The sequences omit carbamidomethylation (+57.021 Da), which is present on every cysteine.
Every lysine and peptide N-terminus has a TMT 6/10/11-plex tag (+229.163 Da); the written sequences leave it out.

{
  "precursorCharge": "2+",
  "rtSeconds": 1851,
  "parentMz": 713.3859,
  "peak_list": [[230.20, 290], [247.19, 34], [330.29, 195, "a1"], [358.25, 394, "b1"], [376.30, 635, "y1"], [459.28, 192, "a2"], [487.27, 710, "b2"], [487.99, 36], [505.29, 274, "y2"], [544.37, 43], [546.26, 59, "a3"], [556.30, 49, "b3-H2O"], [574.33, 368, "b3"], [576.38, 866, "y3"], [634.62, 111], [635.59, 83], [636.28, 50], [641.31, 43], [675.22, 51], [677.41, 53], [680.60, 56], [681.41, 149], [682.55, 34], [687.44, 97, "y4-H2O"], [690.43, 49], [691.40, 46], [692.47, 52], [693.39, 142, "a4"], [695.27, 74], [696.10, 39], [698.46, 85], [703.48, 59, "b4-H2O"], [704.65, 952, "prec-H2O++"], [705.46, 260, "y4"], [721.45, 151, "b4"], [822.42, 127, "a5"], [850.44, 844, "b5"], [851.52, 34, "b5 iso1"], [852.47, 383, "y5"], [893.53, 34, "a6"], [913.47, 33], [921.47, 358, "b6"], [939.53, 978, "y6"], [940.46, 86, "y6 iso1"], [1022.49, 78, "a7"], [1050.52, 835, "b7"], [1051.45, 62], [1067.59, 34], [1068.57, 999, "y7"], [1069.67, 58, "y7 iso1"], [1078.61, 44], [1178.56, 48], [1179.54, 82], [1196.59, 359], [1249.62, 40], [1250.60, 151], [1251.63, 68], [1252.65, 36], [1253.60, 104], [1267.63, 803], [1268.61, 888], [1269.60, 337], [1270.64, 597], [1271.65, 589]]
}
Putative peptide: QESFEAEK 0.99
PTMs: only the fixed ones; Formula: C57[13C]8H102N12[15N]2O21; Error: +1.4 ppm; Explained intensity: 64%; Backbone bonds with an ion: 7 of 7; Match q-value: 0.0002; From protein: Zinc finger protein 592 (ZNF592, Q92610); Observed mass: 1424.757 Da; Residues whose order the peaks leave open: none

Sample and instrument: The sample was sourced from Homo sapiens. Conditions of this sample: run type: fraction series; strain: Jurkat; material: cells; health: T-cell acute lymphoblastic leukemia cell line; time: 4 hours; tmt channels: vehicle (DMSO) x3, ALV1 1 µM, ALV2 1 µM; fraction: 4. The peptides result from digestion with trypsin. Precursors were fragmented using CID; instrument: Orbitrap Fusion Lumos. Fragments were measured at unit resolution, so match them within 0.5 m/z.